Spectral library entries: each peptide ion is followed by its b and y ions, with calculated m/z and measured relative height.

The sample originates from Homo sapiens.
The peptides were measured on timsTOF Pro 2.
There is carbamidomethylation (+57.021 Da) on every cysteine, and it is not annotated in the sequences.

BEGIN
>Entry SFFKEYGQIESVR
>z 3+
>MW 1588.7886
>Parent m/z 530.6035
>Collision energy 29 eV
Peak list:
mz:490.262 i:825 label:y4
mz:603.346 i:586 label:y5
mz:639.314 i:82 label:b5
mz:678.351 i:852 label:y11++
mz:731.405 i:651 label:y6
mz:788.426 i:440 label:y7
mz:802.377 i:229 label:b6
mz:859.398 i:999 label:b7
mz:951.489 i:330 label:y8
mz:987.457 i:578 label:b8
mz:1080.532 i:504 label:y9
END

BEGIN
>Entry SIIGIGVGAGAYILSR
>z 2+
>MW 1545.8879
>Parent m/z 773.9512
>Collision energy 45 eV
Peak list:
mz:314.207 i:384 label:b3
mz:371.229 i:205 label:b4
mz:375.235 i:284 label:y3
mz:484.313 i:319 label:b5
mz:488.319 i:410 label:y4
mz:541.334 i:297 label:b6
mz:640.403 i:288 label:b7
mz:651.382 i:340 label:y5
mz:697.424 i:358 label:b8
mz:722.420 i:476 label:y6
mz:779.441 i:628 label:y7
mz:850.478 i:467 label:y8
mz:896.520 i:205 label:b11
mz:907.500 i:824 label:y9
mz:1006.568 i:362 label:y10
mz:1063.589 i:781 label:y11
mz:1176.674 i:175 label:y12
mz:1233.695 i:999 label:y13
mz:1346.779 i:301 label:y14
END

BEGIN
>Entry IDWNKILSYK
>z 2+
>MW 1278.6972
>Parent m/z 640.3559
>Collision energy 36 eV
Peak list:
mz:229.118 i:633 label:b2
mz:310.176 i:222 label:y2
mz:397.208 i:424 label:y3
mz:415.198 i:340 label:b3
mz:510.292 i:548 label:y4
mz:529.241 i:307 label:b4
mz:623.376 i:856 label:y5
mz:657.336 i:594 label:b5
mz:751.471 i:457 label:y6
mz:770.420 i:457 label:b6
mz:865.514 i:999 label:y7
mz:883.504 i:398 label:b7
mz:970.536 i:320 label:b8
mz:1051.594 i:555 label:y8
mz:1133.599 i:137 label:b9
mz:1166.620 i:327 label:y9
END

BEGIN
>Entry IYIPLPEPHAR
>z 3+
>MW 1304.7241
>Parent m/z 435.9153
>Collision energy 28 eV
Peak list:
mz:240.638 i:666 label:y4++
mz:277.155 i:497 label:b2
mz:353.685 i:448 label:y6++
mz:480.268 i:284 label:y4
mz:609.310 i:300 label:y5
mz:706.363 i:999 label:y6
mz:819.447 i:377 label:y7
mz:916.500 i:415 label:y8
END

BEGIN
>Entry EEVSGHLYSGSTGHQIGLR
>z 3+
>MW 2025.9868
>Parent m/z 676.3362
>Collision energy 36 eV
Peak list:
mz:259.092 i:657 label:b2
mz:345.224 i:349 label:y3
mz:358.161 i:321 label:b3
mz:362.217 i:657 label:y6++
mz:458.309 i:545 label:y4
mz:513.278 i:601 label:y10++
mz:530.241 i:426 label:b10++
mz:556.794 i:475 label:y11++
mz:586.367 i:454 label:y5
mz:638.326 i:719 label:y12++
mz:639.273 i:433 label:b6
mz:694.868 i:370 label:y13++
mz:723.426 i:426 label:y6
mz:752.357 i:419 label:b7
mz:763.397 i:454 label:y14++
mz:780.448 i:433 label:y7
mz:785.350 i:161 label:b15++
mz:791.908 i:559 label:y15++
mz:835.424 i:461 label:y16++
mz:841.892 i:531 label:b16++
mz:870.403 i:342 label:b17++
mz:881.495 i:293 label:y8
mz:884.958 i:887 label:y17++
mz:915.421 i:391 label:b8
mz:949.479 i:510 label:y18++
mz:968.527 i:147 label:y9
mz:1025.549 i:964 label:y10
mz:1059.474 i:454 label:b10
mz:1112.581 i:999 label:y11
mz:1275.644 i:622 label:y12
mz:1304.575 i:245 label:b13
END

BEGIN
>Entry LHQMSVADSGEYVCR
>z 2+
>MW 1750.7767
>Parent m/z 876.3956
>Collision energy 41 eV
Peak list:
mz:251.150 i:784 label:b2
mz:379.209 i:365 label:b3
mz:510.249 i:719 label:b4
mz:597.281 i:709 label:y4
mz:696.350 i:881 label:b6
mz:726.324 i:666 label:y5
mz:767.387 i:709 label:b7
mz:870.377 i:591 label:y7
mz:882.414 i:580 label:b8
mz:985.404 i:634 label:y8
mz:1056.442 i:784 label:y9
mz:1155.510 i:999 label:y10
mz:1242.542 i:601 label:y11
mz:1501.641 i:408 label:y13
END

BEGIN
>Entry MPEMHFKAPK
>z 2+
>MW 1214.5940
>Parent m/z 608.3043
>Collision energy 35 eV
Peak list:
mz:244.166 i:949 label:y2
mz:315.203 i:969 label:y3
mz:358.143 i:999 label:b3
mz:443.298 i:589 label:y4
mz:489.184 i:679 label:b4
mz:590.366 i:849 label:y5
mz:626.242 i:899 label:b5
mz:727.425 i:899 label:y6
mz:773.311 i:410 label:b6
mz:858.465 i:390 label:y7
mz:901.406 i:619 label:b7
mz:972.443 i:519 label:b8
mz:987.508 i:460 label:y8
mz:1084.561 i:509 label:y9
END

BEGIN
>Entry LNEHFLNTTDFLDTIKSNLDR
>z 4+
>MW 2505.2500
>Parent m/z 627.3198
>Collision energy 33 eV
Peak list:
mz:228.134 i:325 label:b2
mz:366.704 i:411 label:y6++
mz:473.769 i:343 label:y8++
mz:494.236 i:129 label:b4
mz:517.273 i:313 label:y4
mz:531.283 i:797 label:y9++
mz:587.825 i:196 label:y10++
mz:604.305 i:411 label:y5
mz:641.304 i:846 label:b5
mz:661.359 i:864 label:y11++
mz:718.873 i:595 label:y12++
mz:732.400 i:600 label:y6
mz:754.388 i:999 label:b6
mz:769.396 i:319 label:y13++
mz:780.870 i:490 label:b13++
mz:819.920 i:588 label:y14++
mz:845.484 i:490 label:y7
mz:868.431 i:331 label:b7
mz:946.532 i:650 label:y8
mz:969.479 i:411 label:b8
mz:1061.559 i:613 label:y9
mz:1174.643 i:398 label:y10
mz:1185.553 i:159 label:b10
END

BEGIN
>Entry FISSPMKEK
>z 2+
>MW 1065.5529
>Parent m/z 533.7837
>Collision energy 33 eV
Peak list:
mz:261.160 i:398 label:b2
mz:276.155 i:185 label:y2
mz:404.250 i:265 label:y3
mz:435.224 i:115 label:b4
mz:632.344 i:411 label:y5
mz:719.376 i:165 label:y6
mz:806.408 i:999 label:y7
mz:919.492 i:188 label:y8
mz:920.455 i:148 label:b8
END

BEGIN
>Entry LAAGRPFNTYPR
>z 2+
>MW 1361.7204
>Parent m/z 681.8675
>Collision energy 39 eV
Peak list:
mz:435.235 i:704 label:y3
mz:469.288 i:868 label:b5
mz:650.326 i:819 label:y5
mz:894.447 i:770 label:y7
mz:928.500 i:819 label:b9
mz:1091.563 i:999 label:b10
END

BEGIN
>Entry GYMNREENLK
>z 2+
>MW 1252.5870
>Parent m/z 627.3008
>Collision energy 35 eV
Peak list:
mz:374.240 i:448 label:y3
mz:622.277 i:999 label:b5
mz:632.325 i:739 label:y5
mz:751.319 i:583 label:b6
mz:788.426 i:479 label:y6
mz:880.362 i:479 label:b7
mz:994.405 i:708 label:b8
mz:1033.510 i:416 label:y8
mz:1107.489 i:666 label:b9
END

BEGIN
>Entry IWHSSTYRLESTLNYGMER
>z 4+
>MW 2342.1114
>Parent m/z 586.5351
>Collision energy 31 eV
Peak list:
mz:300.171 i:596 label:b2
mz:304.162 i:692 label:y2
mz:435.202 i:780 label:y3
mz:492.223 i:859 label:y4
mz:492.234 i:824 label:y8++
mz:524.262 i:386 label:b4
mz:600.272 i:833 label:y10++
mz:637.320 i:692 label:b10++
mz:655.287 i:999 label:y5
mz:656.814 i:981 label:y11++
mz:680.836 i:946 label:b11++
mz:712.341 i:158 label:b6
mz:731.360 i:710 label:b12++
mz:769.330 i:657 label:y6
mz:787.902 i:789 label:b13++
mz:875.405 i:579 label:b7
mz:953.952 i:175 label:y16++
mz:1031.506 i:438 label:b8
mz:1144.590 i:648 label:b9
mz:1574.796 i:342 label:b13
END

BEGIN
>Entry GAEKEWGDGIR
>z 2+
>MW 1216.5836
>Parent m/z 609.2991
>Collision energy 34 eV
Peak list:
mz:258.108 i:538 label:b3
mz:288.203 i:597 label:y2
mz:345.224 i:331 label:y3
mz:460.251 i:360 label:y4
mz:515.246 i:514 label:b5
mz:517.273 i:384 label:y5
mz:701.325 i:402 label:b6
mz:703.352 i:627 label:y6
mz:758.347 i:53 label:b7
mz:832.395 i:999 label:y7
mz:960.490 i:869 label:y8
mz:1089.532 i:550 label:y9
END

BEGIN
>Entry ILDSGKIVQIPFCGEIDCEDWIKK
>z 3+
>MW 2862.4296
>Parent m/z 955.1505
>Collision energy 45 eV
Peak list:
mz:275.208 i:320 label:y2
mz:477.785 i:565 label:b9++
mz:489.739 i:999 label:y7++
mz:534.327 i:521 label:b10++
mz:547.253 i:505 label:y8++
mz:614.351 i:310 label:b6
mz:689.398 i:103 label:y5
mz:696.827 i:348 label:y11++
mz:727.435 i:244 label:b7
mz:736.403 i:467 label:b13++
mz:776.842 i:863 label:y12++
mz:818.441 i:364 label:y6
mz:826.503 i:315 label:b8
mz:829.435 i:136 label:b15++
mz:898.903 i:760 label:y14++
mz:954.562 i:233 label:b9
mz:955.445 i:331 label:y15++
mz:978.471 i:500 label:y7
mz:1023.505 i:413 label:b18++
mz:1067.646 i:136 label:b10
mz:1069.008 i:310 label:y17++
mz:1093.498 i:244 label:y8
mz:1206.582 i:250 label:y9
mz:1295.122 i:320 label:b22++
mz:1311.767 i:190 label:b12
mz:1319.138 i:570 label:y22++
mz:1375.680 i:386 label:y23++
mz:1392.646 i:288 label:y11
mz:1471.798 i:288 label:b13
mz:1552.677 i:239 label:y12
mz:1657.862 i:348 label:b15
END